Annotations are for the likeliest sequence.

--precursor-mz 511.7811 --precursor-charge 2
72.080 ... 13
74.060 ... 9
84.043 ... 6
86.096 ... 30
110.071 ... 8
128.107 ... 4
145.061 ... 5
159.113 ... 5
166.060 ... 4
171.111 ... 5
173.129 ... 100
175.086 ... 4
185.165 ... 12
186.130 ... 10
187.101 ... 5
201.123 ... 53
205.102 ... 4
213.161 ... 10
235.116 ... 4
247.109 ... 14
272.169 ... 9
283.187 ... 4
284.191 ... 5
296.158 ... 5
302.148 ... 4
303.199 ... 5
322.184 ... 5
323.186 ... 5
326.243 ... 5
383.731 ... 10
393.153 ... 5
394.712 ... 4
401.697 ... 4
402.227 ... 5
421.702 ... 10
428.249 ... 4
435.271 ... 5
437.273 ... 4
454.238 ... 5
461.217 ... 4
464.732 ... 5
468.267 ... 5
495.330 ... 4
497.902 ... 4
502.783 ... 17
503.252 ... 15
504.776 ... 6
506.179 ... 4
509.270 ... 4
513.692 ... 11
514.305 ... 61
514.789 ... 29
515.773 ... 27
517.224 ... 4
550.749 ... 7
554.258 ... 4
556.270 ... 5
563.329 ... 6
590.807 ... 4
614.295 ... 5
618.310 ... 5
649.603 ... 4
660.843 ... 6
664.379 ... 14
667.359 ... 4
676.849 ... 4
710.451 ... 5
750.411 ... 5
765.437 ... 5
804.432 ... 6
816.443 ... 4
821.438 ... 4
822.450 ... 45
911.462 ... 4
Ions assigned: {"Imm-T": 74.060, "Imm-L/I": 86.096, "a2": 173.129, "b2": 201.123, "y2": 322.184, "y3": 435.271, "y8 2+": 468.267, "precursor-H2O 2+": 502.783, "y4": 563.329, "y5": 664.379, "y6": 765.437, "y7-H2O": 804.432, "y7": 822.450}
Shortlist:
- SLGTTQLFR - confident
Modified residues: none
Elemental formula: C45H75N13O14
Share of listed intensity explained: 40%
Backbone bonds with an ion: 7 of 8
Protein: D-amino acid dehydrogenase 2 (dadA2, Q88CB1)
Precursor neutral mass: 1021.548 Da
Residues whose order the peaks leave open: F8-R9

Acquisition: The sample was prepared from Pseudomonas putida KT2440. Pseudomonas putida KT2440 was grown on a lignin-derived liquor from sorghum biomass (BCD liquor) and on a model aromatic compound to compare global protein responses. Proteomics of cell pellets was compared across culture conditions and growth times. Recorded for this sample: strain: KT2440; material: cell pellet; time: 10 hours. The protease here was trypsin. MS used: 6550 iFunnel Q-TOF LC/MS.